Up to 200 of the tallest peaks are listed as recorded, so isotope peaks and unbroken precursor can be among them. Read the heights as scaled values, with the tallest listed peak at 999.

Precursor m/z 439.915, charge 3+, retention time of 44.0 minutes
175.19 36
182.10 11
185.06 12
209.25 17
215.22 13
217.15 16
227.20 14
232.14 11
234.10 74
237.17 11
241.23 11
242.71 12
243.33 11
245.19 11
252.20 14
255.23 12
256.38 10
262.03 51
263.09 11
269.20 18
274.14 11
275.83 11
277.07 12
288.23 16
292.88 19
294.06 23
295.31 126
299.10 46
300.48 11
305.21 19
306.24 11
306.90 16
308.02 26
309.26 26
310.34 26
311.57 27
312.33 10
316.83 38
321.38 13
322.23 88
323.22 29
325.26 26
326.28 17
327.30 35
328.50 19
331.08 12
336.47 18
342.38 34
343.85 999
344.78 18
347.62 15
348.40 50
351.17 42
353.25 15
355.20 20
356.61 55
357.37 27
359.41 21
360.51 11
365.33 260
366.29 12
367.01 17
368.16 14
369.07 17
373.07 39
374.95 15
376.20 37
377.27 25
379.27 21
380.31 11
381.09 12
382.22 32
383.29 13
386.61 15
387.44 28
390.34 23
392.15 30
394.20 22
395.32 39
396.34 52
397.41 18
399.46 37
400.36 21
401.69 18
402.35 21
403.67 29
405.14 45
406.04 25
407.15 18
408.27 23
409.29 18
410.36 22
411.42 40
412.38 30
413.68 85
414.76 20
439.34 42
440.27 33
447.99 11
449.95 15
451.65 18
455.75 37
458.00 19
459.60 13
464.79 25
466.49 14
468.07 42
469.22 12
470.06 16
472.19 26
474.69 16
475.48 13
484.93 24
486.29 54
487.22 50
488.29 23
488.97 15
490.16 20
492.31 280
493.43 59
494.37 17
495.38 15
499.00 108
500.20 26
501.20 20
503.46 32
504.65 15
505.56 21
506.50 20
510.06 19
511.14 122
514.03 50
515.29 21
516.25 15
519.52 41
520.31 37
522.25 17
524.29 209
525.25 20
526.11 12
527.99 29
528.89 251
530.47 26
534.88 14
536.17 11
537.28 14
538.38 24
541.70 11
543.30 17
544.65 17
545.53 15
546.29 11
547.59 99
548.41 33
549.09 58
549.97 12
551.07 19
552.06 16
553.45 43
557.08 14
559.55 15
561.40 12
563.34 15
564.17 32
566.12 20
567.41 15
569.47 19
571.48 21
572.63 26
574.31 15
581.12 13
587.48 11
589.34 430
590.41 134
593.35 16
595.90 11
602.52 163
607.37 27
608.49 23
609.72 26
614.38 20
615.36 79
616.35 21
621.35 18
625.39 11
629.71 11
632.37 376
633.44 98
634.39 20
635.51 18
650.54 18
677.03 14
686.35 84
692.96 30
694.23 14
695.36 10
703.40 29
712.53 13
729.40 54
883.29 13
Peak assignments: 175.19 -> y1 +R, 322.23 -> y2 +F, 492.31 -> y4 +GL, 589.34 -> y5 +P, 295.31 -> y5++, 686.35 -> y6 +P, 343.85 -> y6++, 528.89 -> y9++ +KIE, 602.52 -> y10++ +F, 262.03 -> b2 +NF, 632.37 -> b5 +KIE, 729.40 -> b6 +P, 365.33 -> b6++, 413.68 -> b7++ +P, 499.00 -> b9++ +GL, 234.10 -> a2, 493.43 -> y4 13C, 590.41 -> y5 13C, 633.44 -> b5 13C
Interpretation: NFKIEPPGLFR (0.99)
Molecular formula: C63H96N16O15
Matched intensity: 47%
Bond coverage: 7 of 10
Measured neutral mass: 1316.723 Da
Termini: one end was not made by the enzyme

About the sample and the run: Sample species: Homo sapiens. The sample was digested using trypsin. Mass spectrometer LTQ Orbitrap Velos, fragmentation CID. Expect fragment mass errors of up to 0.5 m/z.